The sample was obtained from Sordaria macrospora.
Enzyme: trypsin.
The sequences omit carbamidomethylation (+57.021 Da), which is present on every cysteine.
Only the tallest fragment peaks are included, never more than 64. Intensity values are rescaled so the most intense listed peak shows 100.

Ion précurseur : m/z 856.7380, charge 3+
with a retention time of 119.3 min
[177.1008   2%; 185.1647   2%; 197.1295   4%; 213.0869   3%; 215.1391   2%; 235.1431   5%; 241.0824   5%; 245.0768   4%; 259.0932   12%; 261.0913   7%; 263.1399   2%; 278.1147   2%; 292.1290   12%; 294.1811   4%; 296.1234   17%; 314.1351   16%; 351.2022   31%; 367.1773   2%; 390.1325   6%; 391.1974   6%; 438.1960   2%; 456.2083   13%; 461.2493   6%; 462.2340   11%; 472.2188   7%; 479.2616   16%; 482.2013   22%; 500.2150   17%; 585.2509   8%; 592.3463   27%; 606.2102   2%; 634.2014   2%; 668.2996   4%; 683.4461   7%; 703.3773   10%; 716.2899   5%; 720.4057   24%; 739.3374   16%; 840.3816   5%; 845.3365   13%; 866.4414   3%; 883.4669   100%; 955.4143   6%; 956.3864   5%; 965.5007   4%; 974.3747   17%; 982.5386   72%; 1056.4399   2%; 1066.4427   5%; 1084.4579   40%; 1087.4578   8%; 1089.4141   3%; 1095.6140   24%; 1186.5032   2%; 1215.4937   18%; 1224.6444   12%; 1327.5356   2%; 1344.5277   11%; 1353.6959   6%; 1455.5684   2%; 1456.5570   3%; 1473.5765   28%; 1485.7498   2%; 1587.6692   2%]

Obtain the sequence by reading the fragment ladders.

The precursor sits at m/z 856.7380 with charge 3+, so the neutral mass is 2567.192 Da.

y fragments, read from the C-terminus, starting with one water and one proton (19.018):
y2 294.1811: +275.1633 = possibly F + K (order not shown)
y3 351.2022: +57.0211 = G
y4 479.2616: +128.0594 = Q
y5 592.3463: +113.0847 = L/I
y6 720.4057: +128.0594 = Q
y7 883.4669: +163.0612 = Y
y8 982.5386: +99.0717 = V
y9 1095.6140: +113.0754 = L/I
y10 1224.6444: +129.0304 = E
y11 1353.6959: +129.0515 = E
From the last y ion to the intact peptide (MH+): 1214.50 = a gap (residues unknown)

b series, reading in from the N-terminus, initial value a proton (1.007):
b2 213.0869: +212.0796 = possibly D + P (order not shown)
b3 314.1351: +101.0482 = T
b4 500.2150: +186.0799 = W
b6 668.2996: +168.0846 = possibly A + P (order not shown)
b7 739.3374: +71.0378 = A
b8 840.3816: +101.0442 = T
b9 955.4143: +115.0327 = D
b10 1084.4579: +129.0436 = E
b11 1215.4937: +131.0358 = M
b12 1344.5277: +129.0340 = E
b13 1473.5765: +129.0488 = E

That gives [212.0796]TW[168.0846]ATDEMEELVYQLQG[275.1633]; these steps do not settle the rest. Leu and Ile weigh the same, so both are written L.

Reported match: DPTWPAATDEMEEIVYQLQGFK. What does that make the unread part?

The gap of 212.0796 is DP, calculated 212.080.
The gap of 168.0846 is PA, calculated 168.090.
The gap of 275.1633 is FK, calculated 275.163.
The whole peptide comes to 2567.189 Da, against 2567.192 measured.

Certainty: 0.99
Explained peaks: 294.1811 [y2 +FK], 351.2022 [y3 +G], 479.2616 [y4 +Q], 592.3463 [y5 +L], 720.4057 [y6 +Q], 883.4669 [y7 +Y], 982.5386 [y8 +V], 1095.6140 [y9 +I], 1224.6444 [y10 +E], 1353.6959 [y11 +E], 213.0869 [b2 +DP], 314.1351 [b3 +T], 500.2150 [b4 +W], 668.2996 [b6 +PA], 739.3374 [b7 +A], 840.3816 [b8 +T], 955.4143 [b9 +D], 1084.4579 [b10 +E], 1215.4937 [b11 +M], 1344.5277 [b12 +E], 1473.5765 [b13 +E], 461.2493 [y4-H2O], 462.2340 [y4-NH3], 703.3773 [y6-NH3], 866.4414 [y7-NH3], 965.5007 [y8-NH3], 296.1234 [b3-H2O], 482.2013 [b4-H2O], 1066.4427 [b10-H2O], 1455.5684 [b13-H2O], 472.2188 [a4], 235.1431 [int VY-CO], 241.0824 [int EE-H2O], 245.0768 [int DE], 259.0932 [int EE], 261.0913 [int EM], 263.1399 [int VY], 292.1290 [int YQ], 390.1325 [int EME], 391.1974 [int VYQ], 456.2083 [int PAATD], 585.2509 [int PAATDE]